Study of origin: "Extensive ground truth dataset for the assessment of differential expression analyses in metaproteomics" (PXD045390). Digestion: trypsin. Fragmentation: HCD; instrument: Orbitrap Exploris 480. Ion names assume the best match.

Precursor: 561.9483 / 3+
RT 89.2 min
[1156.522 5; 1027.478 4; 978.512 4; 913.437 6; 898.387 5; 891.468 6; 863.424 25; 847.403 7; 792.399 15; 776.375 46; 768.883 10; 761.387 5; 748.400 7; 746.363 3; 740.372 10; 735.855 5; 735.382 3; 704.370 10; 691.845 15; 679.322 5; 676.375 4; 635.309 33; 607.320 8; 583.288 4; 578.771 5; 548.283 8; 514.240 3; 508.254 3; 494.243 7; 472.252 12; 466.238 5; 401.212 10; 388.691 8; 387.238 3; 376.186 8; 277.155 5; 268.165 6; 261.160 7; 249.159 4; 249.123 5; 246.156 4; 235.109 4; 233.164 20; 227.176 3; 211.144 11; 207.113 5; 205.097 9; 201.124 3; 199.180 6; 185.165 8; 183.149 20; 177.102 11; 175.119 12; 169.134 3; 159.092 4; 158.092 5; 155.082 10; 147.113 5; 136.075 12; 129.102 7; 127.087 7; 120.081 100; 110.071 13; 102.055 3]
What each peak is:
- y1, 175.119
- y3, 401.212
- y4, 548.283
- y5, 679.322
- y6, 776.375
- y6++, 388.691
- y7, 913.437
- y8, 1027.478
- y8++, 514.240
- y9, 1156.522
- y10++, 635.309
- y11++, 691.845
- y12++, 740.372
- y13++, 768.883
- b2, 205.097
- y1-NH3, 158.092
- b13-H2O++, 746.363
- a2, 177.102
- internal GP-CO, 127.087
- internal GP, 155.082
- internal PL-CO, 183.149
- internal LL-CO, 199.180
- internal PL, 211.144
- internal LL, 227.176
- internal GPL, 268.165
- internal PLLENH, 704.370
- E immonium, 102.055
- H immonium, 110.071
- F immonium, 120.081
Peptide call: FGPLLENHPMFPER
Posterior probability: 99%
Alternatives: none in contention
Elemental formula: C78H114N20O20S; Calculated mass: 1682.8239 Da; Error: -0.5 ppm; Cleavages seen: 12 of 13; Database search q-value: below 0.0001; Neutral mass: 1682.823 Da